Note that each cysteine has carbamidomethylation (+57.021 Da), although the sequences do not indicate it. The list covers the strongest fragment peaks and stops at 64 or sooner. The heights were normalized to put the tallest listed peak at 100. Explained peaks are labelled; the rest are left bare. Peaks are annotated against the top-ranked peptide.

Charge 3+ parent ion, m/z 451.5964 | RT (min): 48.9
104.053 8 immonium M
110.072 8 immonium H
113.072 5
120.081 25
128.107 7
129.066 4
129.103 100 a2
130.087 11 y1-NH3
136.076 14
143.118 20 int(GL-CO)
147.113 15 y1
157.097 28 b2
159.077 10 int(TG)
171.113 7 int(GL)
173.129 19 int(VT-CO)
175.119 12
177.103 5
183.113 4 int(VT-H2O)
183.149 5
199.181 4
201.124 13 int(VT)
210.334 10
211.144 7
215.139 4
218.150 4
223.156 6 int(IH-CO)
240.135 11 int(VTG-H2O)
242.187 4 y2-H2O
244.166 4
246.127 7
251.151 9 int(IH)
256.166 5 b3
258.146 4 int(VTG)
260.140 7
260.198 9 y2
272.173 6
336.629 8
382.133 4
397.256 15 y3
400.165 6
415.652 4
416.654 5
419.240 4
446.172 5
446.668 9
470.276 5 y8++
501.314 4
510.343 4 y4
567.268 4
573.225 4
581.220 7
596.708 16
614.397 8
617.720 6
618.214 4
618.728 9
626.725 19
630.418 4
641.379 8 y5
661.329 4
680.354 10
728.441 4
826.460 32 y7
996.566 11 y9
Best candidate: GVVTGLGQMIHIK (confidence 99%)
Modifications: none; Error: +2.1 ppm; Bond coverage: 10 of 12; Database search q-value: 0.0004

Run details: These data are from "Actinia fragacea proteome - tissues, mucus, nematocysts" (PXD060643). This one is from Actinia fragacea. Conditions of this sample: extract: SDT buffer protein extract, trypsin digest. Digestion: trypsin. For these measurements the instrument was Q Exactive HF and fragmentation was done by HCD.